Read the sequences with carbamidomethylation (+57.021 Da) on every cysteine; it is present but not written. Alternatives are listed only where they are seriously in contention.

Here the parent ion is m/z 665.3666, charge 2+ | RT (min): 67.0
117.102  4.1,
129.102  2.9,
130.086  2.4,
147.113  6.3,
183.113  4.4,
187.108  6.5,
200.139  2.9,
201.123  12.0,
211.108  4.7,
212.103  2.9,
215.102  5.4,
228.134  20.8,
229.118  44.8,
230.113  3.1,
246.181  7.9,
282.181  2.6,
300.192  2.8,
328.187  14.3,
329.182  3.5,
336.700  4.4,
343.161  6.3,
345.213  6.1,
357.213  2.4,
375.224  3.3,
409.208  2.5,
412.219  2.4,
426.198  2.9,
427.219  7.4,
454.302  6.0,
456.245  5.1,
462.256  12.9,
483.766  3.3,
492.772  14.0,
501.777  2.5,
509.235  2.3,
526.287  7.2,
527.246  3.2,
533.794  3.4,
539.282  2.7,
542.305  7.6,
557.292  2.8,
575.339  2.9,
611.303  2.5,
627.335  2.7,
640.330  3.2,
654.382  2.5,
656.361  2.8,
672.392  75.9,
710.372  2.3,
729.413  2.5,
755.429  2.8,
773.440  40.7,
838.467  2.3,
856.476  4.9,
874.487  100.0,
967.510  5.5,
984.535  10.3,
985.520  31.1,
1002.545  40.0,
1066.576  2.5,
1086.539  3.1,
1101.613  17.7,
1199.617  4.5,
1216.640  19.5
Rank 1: IDVQTTPLSEVK - secure, 99%
Error: -0.1 ppm | Backbone bonds with an ion: 11 of 11
Interpreted peaks:
  147.113 y1
  246.181 y2
  375.224 y3
  462.256 y4
  575.339 y5
  672.392 y6
  336.700 y6(2+)
  773.440 y7
  874.487 y8
  1002.545 y9
  501.777 y9(2+)
  1101.613 y10
  1216.640 y11
  229.118 b2
  328.187 b3
  456.245 b4
  557.292 b5
  129.102 y1-H2O
  130.086 y1-NH3
  357.213 y3-H2O
  654.382 y6-H2O
  755.429 y7-H2O
  856.476 y8-H2O
  984.535 y9-H2O
  985.520 y9-NH3
  492.772 y9-H2O(2+)
  542.305 y10-H2O(2+)
  1199.617 y11-NH3
  211.108 b2-H2O
  539.282 b5-H2O
  640.330 b6-H2O
  201.123 a2
  300.192 a3
  656.361 p-H2O(2+)
  187.108 int(DV-CO)
  200.139 int(VQ-CO)
  212.103 int(QT-H2O)
  215.102 int(DV)
  228.134 int(VQ)
  230.113 int(QT)
  329.182 int(VQT)
  343.161 int(DVQ)
  427.219 int(PLSE)
  526.287 int(PLSEV)

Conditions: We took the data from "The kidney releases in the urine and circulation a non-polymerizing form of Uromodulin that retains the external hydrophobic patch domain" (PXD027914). Immunoprecipitation with anti-THP+EHP antibody; urea denaturation, TCEP reduction, chloroacetamide alkylation, PNGase F deglycosylation, trypsin/LysC or chymotrypsin digestion, C18 cleanup; Orbitrap Fusion Lumos (CID or EThcD) or Exploris 480 with FAIMS. Recorded for this sample: organism: Homo sapiens; method: Orbitrap Fusion Lumos, trypsin digest, EThcD. The protein sample was treated with trypsin for digestion. Fragmentation by HCD.